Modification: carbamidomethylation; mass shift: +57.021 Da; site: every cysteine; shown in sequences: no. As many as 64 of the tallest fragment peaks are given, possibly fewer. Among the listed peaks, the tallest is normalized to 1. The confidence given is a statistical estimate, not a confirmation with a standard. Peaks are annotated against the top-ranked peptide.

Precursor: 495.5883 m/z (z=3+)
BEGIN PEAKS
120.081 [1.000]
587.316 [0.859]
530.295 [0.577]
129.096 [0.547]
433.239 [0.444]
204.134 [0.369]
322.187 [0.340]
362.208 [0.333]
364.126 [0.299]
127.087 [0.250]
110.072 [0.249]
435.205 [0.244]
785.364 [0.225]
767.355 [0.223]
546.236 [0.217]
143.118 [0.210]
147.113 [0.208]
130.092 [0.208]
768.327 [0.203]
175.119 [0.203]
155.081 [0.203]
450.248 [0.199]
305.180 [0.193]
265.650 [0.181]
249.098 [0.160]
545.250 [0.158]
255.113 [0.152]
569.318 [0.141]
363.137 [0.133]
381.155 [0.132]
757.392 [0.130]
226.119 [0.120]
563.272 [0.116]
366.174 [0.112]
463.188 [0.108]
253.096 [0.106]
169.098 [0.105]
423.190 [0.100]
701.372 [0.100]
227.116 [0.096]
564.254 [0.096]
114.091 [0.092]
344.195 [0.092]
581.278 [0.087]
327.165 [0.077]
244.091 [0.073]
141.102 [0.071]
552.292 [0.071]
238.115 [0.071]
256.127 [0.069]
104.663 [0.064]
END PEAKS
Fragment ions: 147.113 (y1 +K), 204.134 (y2 +G), 305.180 (y3 +T), 362.208 (y4 +G), 433.239 (y5 +A), 530.295 (y6 +P), 265.650 (y6 2+), 587.316 (y7 +G), 381.155 (b3 +QHD), 581.278 (b5 +VT), 785.364 (b7 +FG), 344.195 (y4-H2O), 249.098 (b2-NH3), 363.137 (b3-H2O), 364.126 (b3-NH3), 463.188 (b4-NH3), 767.355 (b7-H2O), 768.327 (b7-NH3), 127.087 (internal-GP-CO), 141.102 (internal-PA-CO), 155.081 (internal-GP), 169.098 (internal-PA), 226.119 (internal-GPA), 253.096 (internal-HD), 327.165 (internal-PAGT), 110.072 (imm. H), 120.081 (imm. F)
Sequence: QHDVTFGIGPAGTGK (prob. 99%)
Mass error: +0.8 ppm; Bond coverage: 10 of 14; Source protein: PhoH-like protein (SP_0948, A0A0H2UPM9); Precursor neutral mass: 1483.743 Da

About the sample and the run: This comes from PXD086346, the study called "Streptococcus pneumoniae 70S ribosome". Sample: Streptococcus pneumoniae TIGR4. Sample details: strain: TIGR4; material: purified 70S ribosome; extract: in-gel trypsin digest, three gel slices. Proteolytic enzyme: trypsin. Acquisition instrument: Q Exactive HF.